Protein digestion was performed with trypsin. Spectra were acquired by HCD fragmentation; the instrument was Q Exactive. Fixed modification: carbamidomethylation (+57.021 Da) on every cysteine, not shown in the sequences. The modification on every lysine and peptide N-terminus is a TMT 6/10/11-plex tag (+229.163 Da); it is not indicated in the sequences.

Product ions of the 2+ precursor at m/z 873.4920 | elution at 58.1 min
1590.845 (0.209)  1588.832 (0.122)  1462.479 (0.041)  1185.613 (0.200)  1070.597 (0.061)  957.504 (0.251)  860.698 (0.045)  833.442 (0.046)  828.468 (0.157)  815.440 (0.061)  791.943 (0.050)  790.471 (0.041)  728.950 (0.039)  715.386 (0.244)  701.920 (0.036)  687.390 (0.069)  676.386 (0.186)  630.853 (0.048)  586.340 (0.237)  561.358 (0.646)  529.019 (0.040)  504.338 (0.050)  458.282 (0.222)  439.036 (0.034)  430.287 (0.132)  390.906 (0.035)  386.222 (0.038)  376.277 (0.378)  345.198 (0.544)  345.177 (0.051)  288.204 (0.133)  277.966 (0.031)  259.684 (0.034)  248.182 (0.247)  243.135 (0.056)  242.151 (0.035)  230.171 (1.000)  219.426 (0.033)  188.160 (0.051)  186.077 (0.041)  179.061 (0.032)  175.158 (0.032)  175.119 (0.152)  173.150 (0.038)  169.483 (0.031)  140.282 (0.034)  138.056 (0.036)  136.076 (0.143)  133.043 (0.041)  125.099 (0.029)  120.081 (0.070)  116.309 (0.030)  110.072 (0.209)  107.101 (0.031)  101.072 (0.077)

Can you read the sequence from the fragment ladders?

The precursor appears at m/z 873.4920 with charge 2+; its neutral mass is 1744.969 Da.

We read the y series from the C-terminus, starting from water plus a proton (19.018):
y1 376.277: +357.259 = K(+229.16)
y2 504.338: +128.061 = Q
y3 561.358: +57.020 = G
y4 676.386: +115.028 = D
Last y ion to MH+: 1069.59 = residues left unassigned

b ladder from the N-terminus, baseline proton = 1.007:
b1 345.198: +344.191 = D with the terminal +229.16
b2 458.282: +113.084 = L/I
b3 586.340: +128.058 = Q
b4 715.386: +129.046 = E
b5 828.468: +113.082 = L/I
b6 957.504: +129.036 = E
b7 1070.597: +113.093 = L/I
b8 1185.613: +115.016 = D
Gap between the last b ion and the whole peptide (MH+, less water): 542.35 = residues left unassigned

DIQELEIDGQK, calculated mass 1744.961 Da, is the peptide that was matched. The steps do not tell L from I, so the letters chosen there are not shown by the ladders.

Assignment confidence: 99%
Interpreted peaks: 101.072: immonium Q | 230.171: whole tag | 242.151: int. IQ | 243.135: int. EL | 345.198: b1 | 376.277: y1 | 430.287: a2 | 458.282: b2 | 504.338: y2 | 561.358: y3 | 586.340: b3 | 676.386: y4 | 687.390: a4 | 715.386: b4 | 828.468: b5 | 957.504: b6 | 1070.597: b7 | 1185.613: b8